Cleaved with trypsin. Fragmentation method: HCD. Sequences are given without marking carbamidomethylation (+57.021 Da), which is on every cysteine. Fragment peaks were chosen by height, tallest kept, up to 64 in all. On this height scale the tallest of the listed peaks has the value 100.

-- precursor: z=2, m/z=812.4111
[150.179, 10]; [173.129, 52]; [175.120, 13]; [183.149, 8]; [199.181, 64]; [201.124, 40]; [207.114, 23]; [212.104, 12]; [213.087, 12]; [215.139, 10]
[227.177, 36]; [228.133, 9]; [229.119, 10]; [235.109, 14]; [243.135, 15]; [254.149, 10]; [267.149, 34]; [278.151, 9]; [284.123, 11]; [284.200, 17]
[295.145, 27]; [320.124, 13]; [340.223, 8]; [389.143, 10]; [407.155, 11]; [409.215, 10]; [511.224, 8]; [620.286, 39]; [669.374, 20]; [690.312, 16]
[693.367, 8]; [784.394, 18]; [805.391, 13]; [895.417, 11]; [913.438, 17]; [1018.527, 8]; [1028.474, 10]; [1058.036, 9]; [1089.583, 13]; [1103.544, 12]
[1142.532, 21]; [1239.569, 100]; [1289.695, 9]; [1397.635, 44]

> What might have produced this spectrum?
ILGTPNDEDFLSFR, probability 90%

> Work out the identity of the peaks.
internal-LS-CO = 173.129; y1 = 175.120; a2 = 199.181; internal-LS = 201.124; internal-SF-CO = 207.114; internal-PN = 212.104; b2 = 227.177; internal-SF = 235.109; b3 = 284.200; y3 = 409.215; y10 2+ = 620.286; y5 = 669.374; y12-H2O 2+ = 690.312; b7-H2O = 693.367; y6 = 784.394; y7 = 913.438; y8 = 1028.474; y9 = 1142.532; y10 = 1239.569; y12 = 1397.635

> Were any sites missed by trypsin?
It has none.

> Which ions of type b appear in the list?
b2 and b3.

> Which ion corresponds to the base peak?
At m/z 1239.569 the ion is y10, which denotes the last 10 residues (PNDEDFLSFR), charge 1+.

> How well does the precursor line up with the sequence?
From the calculated m/z, 812.4043, an error of +8.4 ppm follows.